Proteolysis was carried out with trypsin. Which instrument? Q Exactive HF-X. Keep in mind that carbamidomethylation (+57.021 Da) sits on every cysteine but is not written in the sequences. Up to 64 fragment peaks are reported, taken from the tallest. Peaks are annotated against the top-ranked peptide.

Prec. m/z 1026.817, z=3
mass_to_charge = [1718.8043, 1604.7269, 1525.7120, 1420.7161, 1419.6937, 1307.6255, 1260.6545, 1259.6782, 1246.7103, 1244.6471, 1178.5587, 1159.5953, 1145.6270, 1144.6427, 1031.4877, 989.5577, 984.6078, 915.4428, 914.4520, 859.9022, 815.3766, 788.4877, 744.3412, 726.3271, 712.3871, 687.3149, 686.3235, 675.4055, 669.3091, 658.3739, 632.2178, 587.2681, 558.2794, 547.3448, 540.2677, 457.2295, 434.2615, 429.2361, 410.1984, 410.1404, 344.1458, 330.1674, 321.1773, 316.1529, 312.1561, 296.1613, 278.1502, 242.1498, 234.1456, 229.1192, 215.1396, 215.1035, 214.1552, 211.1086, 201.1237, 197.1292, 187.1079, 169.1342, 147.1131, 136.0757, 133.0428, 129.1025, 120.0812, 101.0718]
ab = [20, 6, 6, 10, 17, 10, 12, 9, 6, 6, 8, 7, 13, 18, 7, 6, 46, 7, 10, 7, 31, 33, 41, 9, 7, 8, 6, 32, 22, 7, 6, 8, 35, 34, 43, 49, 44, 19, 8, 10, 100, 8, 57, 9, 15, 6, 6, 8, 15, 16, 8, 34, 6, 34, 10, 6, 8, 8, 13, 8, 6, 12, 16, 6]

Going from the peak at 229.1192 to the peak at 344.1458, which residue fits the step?
The gap amounts to 115.0266; the matching residue is aspartate (D) at residue mass 115.0269.

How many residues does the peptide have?
Residue count: 29.

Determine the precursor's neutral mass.
3077.429 Da, which is the difference m/z − 1.00728 multiplied by 3.

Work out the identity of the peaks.
m/z 147.1131: y1 +K
m/z 234.1456: y2 +S
m/z 321.1773: y3 +S
m/z 434.2615: y4 +L
m/z 547.3448: y5 +I
m/z 675.4055: y6 +Q
m/z 788.4877: y7 +L
m/z 984.6078: y9 +PV
m/z 1144.6427: y10 +C
m/z 1259.6782: y11 +D
m/z 1419.6937: y12 +C
m/z 1718.8043: y16
m/z 229.1192: b2 +[Acetyl]-SV
m/z 344.1458: b3 +D
m/z 457.2295: b4 +L
m/z 558.2794: b5 +T
m/z 687.3149: b6 +E
m/z 744.3412: b7 +G
m/z 815.3766: b8 +A
m/z 914.4520: b9 +V
m/z 129.1025: y1-H2O
m/z 658.3739: y6-NH3
m/z 211.1086: b2-H2O
m/z 540.2677: b5-H2O
m/z 669.3091: b6-H2O
m/z 726.3271: b7-H2O
m/z 201.1237: a2
m/z 316.1529: a3
m/z 429.2361: a4
m/z 169.1342: internal-PV-CO
m/z 187.1079: internal-VD-CO
m/z 197.1292: internal-PV
m/z 214.1552: internal-LQ-CO
m/z 215.1035: internal-VD
m/z 215.1396: internal-LT
m/z 242.1498: internal-LQ
m/z 312.1561: internal-DLT-H2O
m/z 330.1674: internal-DLT
m/z 101.0718: imm Q
m/z 133.0428: imm C(cam)

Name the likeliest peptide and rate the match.
  [Acetyl]-SVDLTEGAVESMVGGGQCDCPVLQILSSK (0.99)

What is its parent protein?
Replication protein A subunit (DPMN_100149, A0A9D4LGS7, Dreissena polymorpha), residues 2 to 30.